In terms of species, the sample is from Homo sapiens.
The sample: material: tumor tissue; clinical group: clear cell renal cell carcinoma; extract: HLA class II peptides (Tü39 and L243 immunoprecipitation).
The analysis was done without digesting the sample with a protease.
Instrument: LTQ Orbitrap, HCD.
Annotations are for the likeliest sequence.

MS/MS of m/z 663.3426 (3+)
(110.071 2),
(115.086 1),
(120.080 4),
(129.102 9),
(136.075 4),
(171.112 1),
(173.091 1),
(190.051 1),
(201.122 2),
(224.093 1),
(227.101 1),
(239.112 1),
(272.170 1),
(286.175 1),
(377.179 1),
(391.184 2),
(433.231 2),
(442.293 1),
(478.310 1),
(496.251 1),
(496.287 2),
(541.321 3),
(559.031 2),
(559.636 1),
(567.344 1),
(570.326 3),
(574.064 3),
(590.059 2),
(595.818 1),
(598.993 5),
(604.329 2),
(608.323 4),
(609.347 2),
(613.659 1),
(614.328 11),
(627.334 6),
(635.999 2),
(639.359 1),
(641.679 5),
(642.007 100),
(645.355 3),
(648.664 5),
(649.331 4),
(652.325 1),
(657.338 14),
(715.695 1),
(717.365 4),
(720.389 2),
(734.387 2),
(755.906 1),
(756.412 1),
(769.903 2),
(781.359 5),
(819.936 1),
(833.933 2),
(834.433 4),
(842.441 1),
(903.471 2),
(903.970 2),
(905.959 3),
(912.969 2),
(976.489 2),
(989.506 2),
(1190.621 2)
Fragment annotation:
781.359 → y6
391.184 → y6^2
559.636 → y13^3
903.471 → y14^2 +E
433.231 → b7^2
604.329 → b10^2 +QLT
734.387 → b12^2 +PY
769.903 → b13^2 +A
833.933 → b14^2 +Q
717.365 → y6-CH4SO
976.489 → b8-NH3
1190.621 → b10-NH3
595.818 → b10-NH3^2
642.007 → parent-CH4SO^3
657.338 → parent-H2O^3
136.075 → imm. Y
834.433 → b14^2 isotope
903.970 → y14^2 isotope
Candidates, best first:
1. (pyro)-QAEQLRRQLTPYAQRM(ox) | 90%
Modified residues: cyclisation to pyroglutamate on the N-terminus and oxidation on M16
Formula: C84H138N28O26S
Calculated monoisotopic mass: 1987.0058 Da
Precursor mass error: +0.1 ppm
Share of listed intensity explained: 57%
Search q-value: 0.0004
From protein: Apolipoprotein A-IV (APOA4, P06727)
Residues: 149-164
Protein's organism: Homo sapiens
Residues the ladder does not order: Q1-A2, Q4-R7, Q8-T10, P11-Y12, R15-M16